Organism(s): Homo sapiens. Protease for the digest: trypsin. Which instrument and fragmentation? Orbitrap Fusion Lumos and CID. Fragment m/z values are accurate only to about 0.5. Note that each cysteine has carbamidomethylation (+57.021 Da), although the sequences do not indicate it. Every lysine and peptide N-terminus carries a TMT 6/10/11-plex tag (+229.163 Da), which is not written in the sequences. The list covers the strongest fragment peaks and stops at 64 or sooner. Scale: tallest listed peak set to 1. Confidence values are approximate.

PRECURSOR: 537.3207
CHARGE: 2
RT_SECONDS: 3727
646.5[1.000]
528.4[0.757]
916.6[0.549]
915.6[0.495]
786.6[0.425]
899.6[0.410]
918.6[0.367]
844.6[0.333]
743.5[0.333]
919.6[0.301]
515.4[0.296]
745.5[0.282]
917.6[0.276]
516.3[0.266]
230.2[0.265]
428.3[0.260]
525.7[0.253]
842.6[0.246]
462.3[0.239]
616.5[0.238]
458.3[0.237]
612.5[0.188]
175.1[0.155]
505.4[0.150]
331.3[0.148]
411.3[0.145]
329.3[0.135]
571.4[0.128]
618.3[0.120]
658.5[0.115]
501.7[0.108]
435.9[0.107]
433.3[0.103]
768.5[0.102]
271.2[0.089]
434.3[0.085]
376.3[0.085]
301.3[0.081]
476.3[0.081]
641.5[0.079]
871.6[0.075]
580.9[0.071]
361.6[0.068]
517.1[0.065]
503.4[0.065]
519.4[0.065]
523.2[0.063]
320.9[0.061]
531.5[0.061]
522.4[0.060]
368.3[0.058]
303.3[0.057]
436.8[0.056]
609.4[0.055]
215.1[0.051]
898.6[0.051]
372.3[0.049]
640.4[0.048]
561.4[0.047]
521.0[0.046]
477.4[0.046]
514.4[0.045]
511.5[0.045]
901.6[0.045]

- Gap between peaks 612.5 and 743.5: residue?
  Between the peaks lies a gap of 131.0, matching methionine (M), for which the residue mass is 131.0.

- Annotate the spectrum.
  175.1 → y1
215.1 → y2-NH3
271.2 → y5^2
303.3 → a1
331.3 → y3 or b1
372.3 → y7^2
411.3 → y4-NH3
428.3 → y4
462.3 → b2
505.4 → a3
515.4 → b3-H2O
528.4 → precursor-H2O^2
612.5 → y6
646.5 → b4
743.5 → y7
842.6 → b6
871.6 → a7
899.6 → b7

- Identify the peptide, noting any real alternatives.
  TMALPVGR (99%)

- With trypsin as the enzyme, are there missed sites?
  No.

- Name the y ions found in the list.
  y1, y4, y5, y6 and y7.